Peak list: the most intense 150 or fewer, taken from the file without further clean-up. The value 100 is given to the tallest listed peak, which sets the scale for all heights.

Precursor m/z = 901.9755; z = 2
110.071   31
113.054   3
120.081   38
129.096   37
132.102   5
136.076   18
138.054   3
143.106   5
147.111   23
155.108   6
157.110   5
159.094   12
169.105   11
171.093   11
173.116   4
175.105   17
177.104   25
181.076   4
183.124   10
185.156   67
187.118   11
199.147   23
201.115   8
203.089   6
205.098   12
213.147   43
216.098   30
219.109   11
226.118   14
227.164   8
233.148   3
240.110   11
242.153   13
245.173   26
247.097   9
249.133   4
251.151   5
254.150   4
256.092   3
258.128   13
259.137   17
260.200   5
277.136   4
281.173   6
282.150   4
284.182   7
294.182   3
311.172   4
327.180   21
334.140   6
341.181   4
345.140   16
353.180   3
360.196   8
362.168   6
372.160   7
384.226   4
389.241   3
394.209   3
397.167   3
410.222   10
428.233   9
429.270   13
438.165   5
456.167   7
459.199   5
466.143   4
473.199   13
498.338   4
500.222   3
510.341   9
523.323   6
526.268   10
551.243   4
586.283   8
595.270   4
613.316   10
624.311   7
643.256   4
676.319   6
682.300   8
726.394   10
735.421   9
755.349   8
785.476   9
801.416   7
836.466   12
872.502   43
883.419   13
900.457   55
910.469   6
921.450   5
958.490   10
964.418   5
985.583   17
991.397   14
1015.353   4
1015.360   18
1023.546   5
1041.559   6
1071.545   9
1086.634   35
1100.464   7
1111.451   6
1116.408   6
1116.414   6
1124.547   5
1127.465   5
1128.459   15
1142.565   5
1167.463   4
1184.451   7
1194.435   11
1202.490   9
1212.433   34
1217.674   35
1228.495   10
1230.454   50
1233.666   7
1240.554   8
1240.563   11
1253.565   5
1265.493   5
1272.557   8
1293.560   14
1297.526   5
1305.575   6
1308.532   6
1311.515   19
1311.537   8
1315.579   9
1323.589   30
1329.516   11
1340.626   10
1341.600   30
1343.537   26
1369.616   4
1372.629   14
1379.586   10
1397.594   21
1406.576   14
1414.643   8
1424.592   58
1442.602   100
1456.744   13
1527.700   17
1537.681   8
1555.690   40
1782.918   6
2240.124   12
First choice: TNEQLMTISAGFHLLK, confident
Modified residues: none; Calculated mass: 1801.9397 Da; Share of listed intensity explained: 16%; Backbone bonds with an ion: 10 of 15; Neutral mass: 1801.936 Da; Cleavage: one end was not made by the enzyme; Order taken from the database: T1-N2, S9-F12, H13-L14
Peak assignments: imm H 110.07 | imm F 120.08 | y1 147.11 | b2 216.10 | y2 260.20 | b3 345.14 | b4 473.20 | y4 510.34 | b5 586.28 | y8 872.50 | y9 985.58 | y10 1086.63 | y11 1217.67

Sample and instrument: Species sampled: Acipenser baerii. Sample details: material: seminal plasma; treatment: LH-RH injection. Proteins were cut into peptides with trypsin. Mass spectrometer used: Orbitrap Exploris 480.